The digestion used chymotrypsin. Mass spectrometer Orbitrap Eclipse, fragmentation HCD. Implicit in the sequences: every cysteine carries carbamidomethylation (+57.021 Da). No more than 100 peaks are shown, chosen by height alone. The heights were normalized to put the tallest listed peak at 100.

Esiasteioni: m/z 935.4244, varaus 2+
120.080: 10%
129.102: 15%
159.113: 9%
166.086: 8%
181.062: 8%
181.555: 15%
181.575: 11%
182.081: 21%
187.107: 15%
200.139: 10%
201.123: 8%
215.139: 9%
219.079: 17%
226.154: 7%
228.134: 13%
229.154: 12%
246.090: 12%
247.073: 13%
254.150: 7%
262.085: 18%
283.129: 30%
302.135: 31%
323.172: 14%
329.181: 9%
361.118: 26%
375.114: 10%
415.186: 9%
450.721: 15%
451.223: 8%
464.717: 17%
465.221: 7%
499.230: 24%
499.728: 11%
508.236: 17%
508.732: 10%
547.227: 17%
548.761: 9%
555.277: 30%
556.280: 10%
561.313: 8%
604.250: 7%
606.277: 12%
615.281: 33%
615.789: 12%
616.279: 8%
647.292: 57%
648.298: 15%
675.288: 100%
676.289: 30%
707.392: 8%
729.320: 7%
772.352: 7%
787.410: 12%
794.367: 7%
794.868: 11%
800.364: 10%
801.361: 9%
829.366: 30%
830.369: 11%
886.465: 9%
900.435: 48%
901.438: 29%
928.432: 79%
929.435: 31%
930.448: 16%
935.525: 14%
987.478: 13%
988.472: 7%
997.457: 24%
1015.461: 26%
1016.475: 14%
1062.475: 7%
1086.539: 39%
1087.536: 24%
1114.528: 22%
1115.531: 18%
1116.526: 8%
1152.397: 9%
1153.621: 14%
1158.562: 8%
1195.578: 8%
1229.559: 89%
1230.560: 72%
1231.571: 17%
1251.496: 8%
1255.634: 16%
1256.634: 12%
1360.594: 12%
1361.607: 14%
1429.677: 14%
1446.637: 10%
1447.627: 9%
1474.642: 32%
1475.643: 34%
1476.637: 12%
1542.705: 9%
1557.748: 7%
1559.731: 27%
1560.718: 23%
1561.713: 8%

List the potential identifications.
CTERGAPGVSVDMNITY
P(correct): 0.99
Not ruled out: none close

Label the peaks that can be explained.
675.29 (b6); 1229.56 (b12); 928.43 (b9); 1230.56 (b12 isotope); 647.29 (a6); 900.44 (a9); 1086.54 (a11); 1475.64 (b14 isotope); 615.28 (b12++); 1474.64 (b14); 929.44 (b9 isotope); 302.14 (int. SVD); 676.29 (b6 isotope); 829.37 (b8); 555.28 (int. PGVSVD); 283.13 (y2); 901.44 (a9 isotope); 1015.46 (b10); 361.12 (int. DMN); 1087.54 (a11 isotope); 997.46 (b10-H2O); 499.23 (b10-H2O++); 1114.53 (b11); 182.08 (y1); 1115.53 (b11 isotope); 262.09 (b2); 547.23 (b4); 1231.57 (b12 2nd isotope); 508.24 (b10++); 219.08 (int. DM-CO); 464.72 (b9++); 187.11 (int. VS); 648.30 (a6 isotope); 1361.61 (b13 isotope); 228.13 (int. NI); 247.07 (int. DM); 606.28 (b12-H2O++); 1476.64 (b14 2nd isotope); 246.09 (int. MN); 1360.59 (b13); 499.73 (b10-H2O++ isotope); 830.37 (b8 isotope); 794.87 (b15++ isotope); 556.28 (int. PGVSVD isotope); 200.14 (int. NI-CO); 1446.64 (a14); 329.18 (int. NIT); 159.11 (int. VS-CO); 548.76 (b11-H2O++); 215.14 (int. IT); 801.36 (a8); 415.19 (b8++); 1116.53 (b11 2nd isotope); 1195.58 (y11); 465.22 (b9++ isotope); 772.35 (b7); 604.25 (b5); 794.37 (b15++); 254.15 (int. PGV); 729.32 (b14-NH3++)

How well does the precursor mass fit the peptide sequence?
That is an error of -2.9 ppm, since the calculated m/z is 935.4271.

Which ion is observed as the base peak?
Assignment for m/z 675.288: b6, i.e. the first 6 residues (CTERGA), charge 1+.

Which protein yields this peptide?
Acyl-coenzyme A thioesterase 13 (ACOT13, Q9NPJ3), residues 74 to 90.